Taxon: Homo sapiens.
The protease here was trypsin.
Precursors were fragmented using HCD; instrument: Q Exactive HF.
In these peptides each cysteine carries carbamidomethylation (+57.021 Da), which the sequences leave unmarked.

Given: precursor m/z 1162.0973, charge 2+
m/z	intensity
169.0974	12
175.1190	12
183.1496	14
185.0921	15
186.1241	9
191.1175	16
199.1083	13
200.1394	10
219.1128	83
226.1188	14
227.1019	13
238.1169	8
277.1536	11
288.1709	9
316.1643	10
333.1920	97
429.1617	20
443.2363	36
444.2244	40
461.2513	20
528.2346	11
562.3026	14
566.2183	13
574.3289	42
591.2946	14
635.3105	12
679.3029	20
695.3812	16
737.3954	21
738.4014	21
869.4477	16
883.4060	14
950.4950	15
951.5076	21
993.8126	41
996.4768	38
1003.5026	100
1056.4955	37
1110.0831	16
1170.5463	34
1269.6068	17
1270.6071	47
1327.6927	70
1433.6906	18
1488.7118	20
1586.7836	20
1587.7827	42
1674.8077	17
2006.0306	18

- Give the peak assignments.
  333.19 is y2, 461.25 is y3, 574.33 is y4, 737.40 is y5, 950.50 is y7, 1327.69 is y10, 1003.50 is y16++, 219.11 is b2, 883.41 is b8, 996.48 is b9, 1586.78 is b14, 316.16 is y2-NH3, 443.24 is y3-H2O, 444.22 is y3-NH3, 191.12 is a2, 199.11 is int. PE-CO, 227.10 is int. PE, 277.15 is int. YL, 429.16 is int. PESD, 566.22 is int. PESDH, 591.29 is int. YLQW, 679.30 is int. PESDHL

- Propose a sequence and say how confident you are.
  FAVPESDHLTYLNVYLQWK
Probability correct: 99%

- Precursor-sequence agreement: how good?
  Calculation gives m/z 1162.0915, hence an error of +5.0 ppm.

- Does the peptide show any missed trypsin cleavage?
  None present.